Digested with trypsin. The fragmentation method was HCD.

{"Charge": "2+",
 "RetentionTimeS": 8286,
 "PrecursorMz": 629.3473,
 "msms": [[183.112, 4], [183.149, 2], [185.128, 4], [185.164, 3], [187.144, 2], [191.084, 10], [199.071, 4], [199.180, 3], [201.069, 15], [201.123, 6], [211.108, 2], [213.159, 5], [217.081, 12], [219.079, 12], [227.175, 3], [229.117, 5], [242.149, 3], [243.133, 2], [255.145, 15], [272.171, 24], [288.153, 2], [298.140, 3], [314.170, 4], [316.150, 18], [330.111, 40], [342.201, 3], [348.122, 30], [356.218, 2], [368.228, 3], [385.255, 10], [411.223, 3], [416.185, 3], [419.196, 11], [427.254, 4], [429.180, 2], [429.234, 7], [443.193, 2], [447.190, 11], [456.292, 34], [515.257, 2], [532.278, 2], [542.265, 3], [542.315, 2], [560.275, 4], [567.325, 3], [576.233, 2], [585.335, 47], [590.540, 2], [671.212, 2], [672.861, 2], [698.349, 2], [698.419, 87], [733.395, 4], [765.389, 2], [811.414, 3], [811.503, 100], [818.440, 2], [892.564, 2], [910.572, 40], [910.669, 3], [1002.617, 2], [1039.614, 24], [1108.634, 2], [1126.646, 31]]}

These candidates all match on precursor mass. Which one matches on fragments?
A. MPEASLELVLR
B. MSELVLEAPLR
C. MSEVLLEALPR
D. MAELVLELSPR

Candidate C, MSEVLLEALPR. Matching b and y ions: 2 for A, 10 for B, 13 for C and 2 for D.

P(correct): 99%
Fragment matches: 185.128: int. AL, 185.164: int. VL-CO, 191.084: a2, 199.071: int. SE-H2O, 199.180: int. LL-CO, 201.069: b2-H2O, 201.123: int. EV-CO, 211.108: int. EV-H2O, 213.159: int. VL, 217.081: int. SE, 219.079: b2, 227.175: int. LL, 229.117: int. EV, 243.133: int. LE, 255.145: y2-NH3, 272.171: y2, 298.140: int. SEV-H2O, 314.170: int. LEA, 316.150: int. SEV, 330.111: b3-H2O, 342.201: int. EVL, 348.122: b3, 356.218: int. LLE, 368.228: y3-NH3, 385.255: y3, 411.223: int. EALP, 419.196: a4, 427.254: int. LLEA, 429.180: b4-H2O, 429.234: int. SEVL, 447.190: b4, 456.292: y4, 532.278: a5, 542.265: b5-H2O, 560.275: b5, 567.325: y5-H2O, 585.335: y5, 698.419: y6, 811.503: y7, 892.564: y8-H2O, 910.572: y8, 1039.614: y9, 1108.634: y10-H2O, 1126.646: y10